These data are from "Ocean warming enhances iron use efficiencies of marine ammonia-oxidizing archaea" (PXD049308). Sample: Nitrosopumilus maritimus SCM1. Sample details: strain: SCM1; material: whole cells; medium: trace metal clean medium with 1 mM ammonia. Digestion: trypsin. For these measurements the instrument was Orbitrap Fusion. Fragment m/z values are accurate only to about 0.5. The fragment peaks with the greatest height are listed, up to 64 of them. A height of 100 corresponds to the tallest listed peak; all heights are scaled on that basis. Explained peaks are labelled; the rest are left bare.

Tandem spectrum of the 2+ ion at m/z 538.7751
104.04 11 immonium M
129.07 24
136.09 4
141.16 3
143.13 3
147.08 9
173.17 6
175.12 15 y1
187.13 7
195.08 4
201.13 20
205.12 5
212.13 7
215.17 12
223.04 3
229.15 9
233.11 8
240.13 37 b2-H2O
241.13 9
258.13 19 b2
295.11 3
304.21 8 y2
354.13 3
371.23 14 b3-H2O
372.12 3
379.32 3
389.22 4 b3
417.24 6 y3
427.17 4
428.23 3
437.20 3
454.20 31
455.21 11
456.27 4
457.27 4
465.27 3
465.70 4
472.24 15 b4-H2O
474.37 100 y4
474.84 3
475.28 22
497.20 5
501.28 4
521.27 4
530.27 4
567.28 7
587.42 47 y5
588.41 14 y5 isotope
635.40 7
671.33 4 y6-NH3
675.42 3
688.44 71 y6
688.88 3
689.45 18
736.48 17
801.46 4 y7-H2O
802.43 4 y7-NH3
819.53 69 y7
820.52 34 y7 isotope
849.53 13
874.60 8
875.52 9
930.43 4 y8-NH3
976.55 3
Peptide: EQMTIGLER - 99%
Molecular formula: C44H77N13O16S; Monoisotopic mass: 1075.5332 Da; Mass error: +2.3 ppm; Cleavages seen: 7 of 8; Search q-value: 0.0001; Protein match: Aspartate--tRNA ligase (aspS, A9A4I4); Position in protein: 193-201; Taxon: Nitrosopumilus maritimus; Measured neutral mass: 1075.536 Da; Order not shown by the fragments: E1-Q2